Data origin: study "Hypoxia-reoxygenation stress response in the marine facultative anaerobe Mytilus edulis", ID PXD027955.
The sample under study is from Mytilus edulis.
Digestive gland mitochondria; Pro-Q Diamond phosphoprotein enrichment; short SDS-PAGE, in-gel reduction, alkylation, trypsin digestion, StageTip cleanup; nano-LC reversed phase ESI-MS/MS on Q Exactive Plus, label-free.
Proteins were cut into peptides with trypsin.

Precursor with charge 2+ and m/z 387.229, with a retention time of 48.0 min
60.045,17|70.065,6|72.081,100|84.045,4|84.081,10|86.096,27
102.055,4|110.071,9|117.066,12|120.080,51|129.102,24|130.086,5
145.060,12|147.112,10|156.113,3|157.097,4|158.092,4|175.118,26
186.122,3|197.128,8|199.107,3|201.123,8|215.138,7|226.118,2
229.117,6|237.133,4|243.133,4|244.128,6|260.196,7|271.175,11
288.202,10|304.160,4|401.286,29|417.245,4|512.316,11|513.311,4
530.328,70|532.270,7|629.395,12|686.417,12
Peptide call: SGVEILR
Confidence in the match: confident, 99%
Modified residues: none
Molecular formula: C33H60N10O11
Explained intensity: 75%
Backbone bonds with an ion: 6 of 6
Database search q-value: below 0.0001
From protein: Uncharacterized protein (MEDL_51380, A0A8S3UDI1)
Stretches of unproven order: none
Assigned peaks: a1 60.045; immonium V 72.081; immonium E-H2O 84.045; immonium L/I 86.096; immonium E 102.055; a2 117.066; int GV-CO 129.102; b2 145.060; int GV 157.097; y1-NH3 158.092; y1 175.118; int VE-CO 201.123; int EI-CO 215.138; b3-H2O 226.118; int VE 229.117; int EI 243.133; b3 244.128; y2-NH3 271.175; y2 288.202; y3 401.286; y4-H2O 512.316; y4 530.328; y5 629.395; y6 686.417